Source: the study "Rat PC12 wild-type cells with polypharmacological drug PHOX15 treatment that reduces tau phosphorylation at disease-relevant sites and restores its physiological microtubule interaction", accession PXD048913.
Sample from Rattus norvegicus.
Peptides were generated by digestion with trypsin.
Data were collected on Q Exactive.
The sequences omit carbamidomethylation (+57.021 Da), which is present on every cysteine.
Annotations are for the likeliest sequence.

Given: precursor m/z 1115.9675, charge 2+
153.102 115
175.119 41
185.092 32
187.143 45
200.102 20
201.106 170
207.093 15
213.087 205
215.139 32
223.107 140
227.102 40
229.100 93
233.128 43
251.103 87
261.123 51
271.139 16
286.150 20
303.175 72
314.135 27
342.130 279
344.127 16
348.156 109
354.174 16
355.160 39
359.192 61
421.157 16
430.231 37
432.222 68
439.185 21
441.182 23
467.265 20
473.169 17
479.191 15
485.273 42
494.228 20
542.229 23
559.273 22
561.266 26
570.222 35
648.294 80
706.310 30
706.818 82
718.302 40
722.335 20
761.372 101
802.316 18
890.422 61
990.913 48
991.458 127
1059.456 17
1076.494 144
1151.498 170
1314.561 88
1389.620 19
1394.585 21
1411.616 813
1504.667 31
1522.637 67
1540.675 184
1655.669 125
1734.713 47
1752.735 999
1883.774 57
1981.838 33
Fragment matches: y1 +R 175.12, y2 +Q 303.18, y3 +E 432.22, y4 +E 561.27, y5 +S 648.29, y6 +L 761.37, y7 +E 890.42, y8 +T 991.46, y9 +C 1151.50, y10 +Y 1314.56, y11 +P 1411.62, y11++ 706.31, y12 +E 1540.68, y13 +D 1655.67, y14 +P 1752.74, y15 +M 1883.77, y16++ +P 990.91, b2 +SY 251.10, b3 +P 348.16, b4 +M 479.19, y2-NH3 286.15, y11-NH3 1394.59, y12-H2O 1522.64, y14-H2O 1734.71, b7-H2O 802.32, a2 223.11, int. PD-CO 185.09, int. PM-CO 201.11, int. PD 213.09, int. EP 227.10, int. PM 229.10, int. YP-CO 233.13, int. YP 261.12, int. PDE 342.13, int. MPD 344.13, int. PDEP 439.19, int. PMPD 441.18, int. MPDE 473.17, int. PMPDE 570.22
Interpretation: SYPMPDEPYCTELSEEQR
ID confidence: 99%
Other candidates: none in contention
Mods: only the fixed ones
Calculated mass: 2229.9195 Da
Error: +0.4 ppm
Intensity explained: 83%
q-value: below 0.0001
From protein: Cytochrome c oxidase subunit 4 isoform 2, mitochondrial (Cox4i2, Q91Y94)
Protein's organism: Rattus norvegicus
Observed mass: 2229.920 Da
Order not shown by the fragments: S1-Y2
Looks chimeric with: TLAQAMLNNAQPEQYEAPDK (2+), giving b2 215.14, y3 359.19, y4 430.23, b5 485.27, y5 559.27, y6 722.34, y9 1076.49, y12 1389.62